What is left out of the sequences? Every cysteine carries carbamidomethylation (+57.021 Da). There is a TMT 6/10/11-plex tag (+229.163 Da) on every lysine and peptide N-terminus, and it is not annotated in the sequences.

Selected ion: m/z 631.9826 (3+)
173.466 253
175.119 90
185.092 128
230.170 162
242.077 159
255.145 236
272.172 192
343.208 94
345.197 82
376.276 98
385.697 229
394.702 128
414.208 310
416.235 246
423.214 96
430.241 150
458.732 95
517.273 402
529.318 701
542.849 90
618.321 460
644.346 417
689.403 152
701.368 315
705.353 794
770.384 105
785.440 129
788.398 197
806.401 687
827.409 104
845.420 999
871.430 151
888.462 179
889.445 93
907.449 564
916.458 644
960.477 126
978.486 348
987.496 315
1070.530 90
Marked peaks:
845.42: b(7)
705.35: y(7)
529.32: b(3)
806.40: y(8)
916.46: b(8)
907.45: y(9)
618.32: y(6)
644.35: b(4)
517.27: y(5)
978.49: y(10)
987.50: b(9)
701.37: b(5)
416.24: b(2)
255.15: y(2)-NH3
788.40: b(6)
272.17: y(2)
888.46: a(8)
230.17: cleaved tag
430.24: y(4)
394.70: y(8)-H2O²⁺
960.48: y(10)-H2O
770.38: b(6)-H2O
827.41: b(7)-H2O
343.21: y(3)
889.45: y(9)-H2O
1070.53: b(10)-H2O
175.12: y(1)
345.20: b(1)
Call: DALN[+0.9840]GSGAATTSTSSAPR
Reliability: 0.99
Modifications: deamidation on N4 | Elemental formula: C73[13C]4H129N22[15N]O32 | Bonds covered: 17 of 17 | Species: Chaetomium thermophilum | Residues whose order the peaks leave open: none

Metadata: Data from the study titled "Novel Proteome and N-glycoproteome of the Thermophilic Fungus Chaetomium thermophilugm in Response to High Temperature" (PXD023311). Taxon: Thermochaetoides thermophila. Cleavage enzyme: trypsin. Instrument: Q Exactive Plus (fragmentation by HCD).